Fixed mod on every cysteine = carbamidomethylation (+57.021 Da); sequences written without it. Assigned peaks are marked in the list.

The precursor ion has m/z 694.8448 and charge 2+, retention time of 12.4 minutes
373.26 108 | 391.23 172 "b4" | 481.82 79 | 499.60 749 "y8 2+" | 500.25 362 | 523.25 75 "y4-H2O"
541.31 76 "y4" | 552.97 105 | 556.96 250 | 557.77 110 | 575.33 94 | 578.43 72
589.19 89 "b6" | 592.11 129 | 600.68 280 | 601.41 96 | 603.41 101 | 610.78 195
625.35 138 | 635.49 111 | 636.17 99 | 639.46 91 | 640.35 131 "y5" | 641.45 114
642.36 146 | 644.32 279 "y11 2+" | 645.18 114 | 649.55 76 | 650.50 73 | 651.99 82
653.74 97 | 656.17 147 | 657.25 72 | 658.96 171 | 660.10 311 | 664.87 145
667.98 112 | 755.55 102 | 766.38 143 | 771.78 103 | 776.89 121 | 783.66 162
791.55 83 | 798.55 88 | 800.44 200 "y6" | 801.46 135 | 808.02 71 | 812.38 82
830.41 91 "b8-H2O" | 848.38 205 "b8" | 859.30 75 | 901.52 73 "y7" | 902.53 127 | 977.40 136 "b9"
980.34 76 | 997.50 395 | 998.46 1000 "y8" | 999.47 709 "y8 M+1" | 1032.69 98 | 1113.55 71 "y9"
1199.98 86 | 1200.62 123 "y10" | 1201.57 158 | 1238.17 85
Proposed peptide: TSSDPTCVEK(+4.03)EK(+4.03) (99%)
Modified residues: a SILAC label on K10 and a SILAC label on K12 | Elemental formula: C55H85[2H]8N15O24S | Calculated mass: 1387.6741 Da | Error: +0.7 ppm | Matched intensity: 40% | Cleavages seen: 9 of 11 | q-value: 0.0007 | Protein: Exportin-1 (XPO1, O14980) | Protein positions: 113-124 | Taxon: Homo sapiens | Precursor neutral mass: 1387.675 Da | Order taken from the database: K10-K12

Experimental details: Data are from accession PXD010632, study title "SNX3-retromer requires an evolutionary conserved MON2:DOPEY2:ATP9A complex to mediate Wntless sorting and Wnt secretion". Sample source (organism): Homo sapiens. The sample: strain: RPE-1; material: cell lysate; extract: GFP nanotrap immunoprecipitation; silac channels: GFP (light), GFP-SNX3 (medium), GFP-SNX12 (heavy). Digestion protease: trypsin. Acquired on LTQ Orbitrap Velos with CID. The fragment scans are low resolution (about ±0.5 m/z).